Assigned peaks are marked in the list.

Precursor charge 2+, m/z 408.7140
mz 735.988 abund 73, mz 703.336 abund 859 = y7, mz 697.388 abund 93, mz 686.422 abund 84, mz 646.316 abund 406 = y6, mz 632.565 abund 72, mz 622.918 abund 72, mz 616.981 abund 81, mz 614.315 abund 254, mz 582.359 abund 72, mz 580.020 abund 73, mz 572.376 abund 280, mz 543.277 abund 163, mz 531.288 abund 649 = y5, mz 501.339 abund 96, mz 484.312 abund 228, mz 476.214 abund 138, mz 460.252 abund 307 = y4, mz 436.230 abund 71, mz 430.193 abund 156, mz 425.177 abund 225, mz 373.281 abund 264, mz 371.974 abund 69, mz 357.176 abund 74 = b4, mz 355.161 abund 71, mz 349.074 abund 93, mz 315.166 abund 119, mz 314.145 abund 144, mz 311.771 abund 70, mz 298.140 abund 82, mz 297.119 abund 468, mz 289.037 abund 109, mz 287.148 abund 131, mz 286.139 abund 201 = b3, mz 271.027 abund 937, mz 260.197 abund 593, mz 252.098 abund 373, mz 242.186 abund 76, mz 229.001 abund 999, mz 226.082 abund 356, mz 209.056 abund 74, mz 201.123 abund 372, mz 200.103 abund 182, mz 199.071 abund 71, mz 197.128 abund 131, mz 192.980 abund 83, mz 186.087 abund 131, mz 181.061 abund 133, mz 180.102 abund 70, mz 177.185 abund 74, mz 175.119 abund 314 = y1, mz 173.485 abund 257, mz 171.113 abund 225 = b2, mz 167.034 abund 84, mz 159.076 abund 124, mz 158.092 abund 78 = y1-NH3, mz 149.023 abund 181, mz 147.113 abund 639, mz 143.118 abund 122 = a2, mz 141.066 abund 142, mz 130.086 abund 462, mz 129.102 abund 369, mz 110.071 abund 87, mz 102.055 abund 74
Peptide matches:
#1 LGDAGLDR | confident, 99%
Molecular formula: C33H57N11O13; Monoisotopic mass: 815.4137 Da; Error: -0.3 ppm; Bond coverage: 5 of 7; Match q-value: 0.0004; Order taken from the database: G5-D7

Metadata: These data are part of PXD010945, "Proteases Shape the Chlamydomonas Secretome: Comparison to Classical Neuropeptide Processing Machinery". Species of origin: Chlamydomonas reinhardtii. The sample: material: soluble secretome of mating gametes; extract: SDS-PAGE gel slice, tryptic digest. Digestion enzyme: trypsin. MS used: Orbitrap Fusion.